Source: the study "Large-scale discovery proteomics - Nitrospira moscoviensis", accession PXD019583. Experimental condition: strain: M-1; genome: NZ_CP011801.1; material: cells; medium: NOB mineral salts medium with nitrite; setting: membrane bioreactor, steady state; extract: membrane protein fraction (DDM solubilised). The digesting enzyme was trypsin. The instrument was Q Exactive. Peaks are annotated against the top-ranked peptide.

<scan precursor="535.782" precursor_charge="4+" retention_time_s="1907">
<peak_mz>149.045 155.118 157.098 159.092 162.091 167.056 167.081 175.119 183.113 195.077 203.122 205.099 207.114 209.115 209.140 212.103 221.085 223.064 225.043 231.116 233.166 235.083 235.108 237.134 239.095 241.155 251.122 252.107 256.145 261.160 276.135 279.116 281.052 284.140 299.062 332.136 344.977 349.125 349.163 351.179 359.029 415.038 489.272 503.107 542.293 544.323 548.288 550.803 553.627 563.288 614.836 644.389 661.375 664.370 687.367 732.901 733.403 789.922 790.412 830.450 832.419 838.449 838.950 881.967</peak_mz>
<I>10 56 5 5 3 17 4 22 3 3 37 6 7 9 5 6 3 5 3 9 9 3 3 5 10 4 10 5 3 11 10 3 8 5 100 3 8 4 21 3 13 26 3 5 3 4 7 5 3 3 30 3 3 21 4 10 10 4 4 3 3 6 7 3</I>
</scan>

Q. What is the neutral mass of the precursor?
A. Multiplying (m/z − 1.00728) by 4 gives a neutral mass of 2139.099 Da.

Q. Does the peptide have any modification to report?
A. Negative.

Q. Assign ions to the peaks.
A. immonium W (159.09), y1 (175.12), a2 (203.12), b2 (231.12), int PNH (349.16), int NHV (351.18), y8-NH3 2+ (542.29), y8 2+ (550.80), y10 2+ (614.84), y11 2+ (664.37), y5-NH3 (687.37), y12 2+ (732.90), y12 2+ 13C (733.40), y13 2+ (789.92), y14 2+ (838.45), y14 2+ 13C (838.95), y15 2+ (881.97)

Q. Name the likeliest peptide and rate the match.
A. VMFSPNHVGAPWLEMIRR - 0.99

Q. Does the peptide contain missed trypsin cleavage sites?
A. 1 skipped, after R17.

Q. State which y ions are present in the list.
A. y1, y8, y10, y11, y12, y13, y14 and y15.

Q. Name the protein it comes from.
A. Plastocyanin-like domain-containing protein (NITMOv2_3660, A0A0K2GHG0), residues 686 to 703.